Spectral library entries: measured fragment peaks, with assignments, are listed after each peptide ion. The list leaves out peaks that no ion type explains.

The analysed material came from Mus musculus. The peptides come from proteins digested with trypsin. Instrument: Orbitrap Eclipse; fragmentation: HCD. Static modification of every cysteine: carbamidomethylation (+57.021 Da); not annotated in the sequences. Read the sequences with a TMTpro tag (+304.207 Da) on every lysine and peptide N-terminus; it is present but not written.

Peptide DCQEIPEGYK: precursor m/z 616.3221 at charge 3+
    (136.076, 26) imm(Y)
    (199.108, 150) internal-PE-CO
    (227.103, 130) internal-PE
    (258.109, 20) internal-QE
    (284.125, 71) internal-PEG
    (305.215, 48) whole tag
    (420.242, 236) b1
    (440.249, 25) y5-H2O++
    (447.188, 14) internal-PEGY
    (449.254, 159) y5++
    (451.320, 285) y1
    (552.278, 53) a2
    (580.272, 219) b2
    (614.384, 115) y2
    (671.406, 428) y3
    (680.336, 71) a3
    (708.331, 329) b3
    (782.437, 47) y4-H2O
    (800.448, 215) y4
    (809.379, 230) a4
    (820.347, 13) b4-NH3
    (837.373, 1000) b4
    (879.490, 18) y5-H2O
    (897.500, 542) y5
    (922.462, 77) a5
    (950.458, 200) b5
Confidence in the match: 0.99

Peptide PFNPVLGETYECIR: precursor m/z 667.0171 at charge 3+
    (120.081, 116) imm(F)
    (136.076, 163) imm(Y)
    (143.118, 36) internal-LG-CO
    (169.134, 95) internal-PV-CO
    (171.113, 55) internal-LG
    (175.119, 96) y1
    (197.128, 58) internal-PV
    (270.181, 59) internal-VLG
    (305.215, 180) whole tag
    (448.234, 51) y3
    (521.341, 36) a2
    (549.336, 222) b2
    (577.277, 46) y4
    (635.384, 70) a3
    (663.379, 1000) b3
    (740.341, 72) y5
    (841.388, 169) y6
    (859.498, 49) b5
    (970.433, 70) y7
    (1009.443, 35) y8-H2O
    (1027.452, 307) y8
    (1140.536, 365) y9
Confidence in the match: 0.99

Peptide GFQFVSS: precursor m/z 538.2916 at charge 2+
    (120.081, 425) imm(F)
    (159.113, 12) internal-VS-CO
    (175.072, 65) y2-H2O
    (187.108, 41) internal-VS
    (193.082, 106) y2
    (219.150, 34) internal-FV-CO
    (247.144, 10) internal-FV
    (305.215, 11) whole tag
    (362.236, 137) b1
    (481.310, 51) a2
    (509.305, 340) b2
    (609.369, 129) a3
    (637.364, 1000) b3
    (756.437, 247) a4
    (767.405, 18) b4-NH3
    (784.432, 493) b4
    (855.505, 22) a5
    (883.500, 35) b5
Confidence in the match: 0.95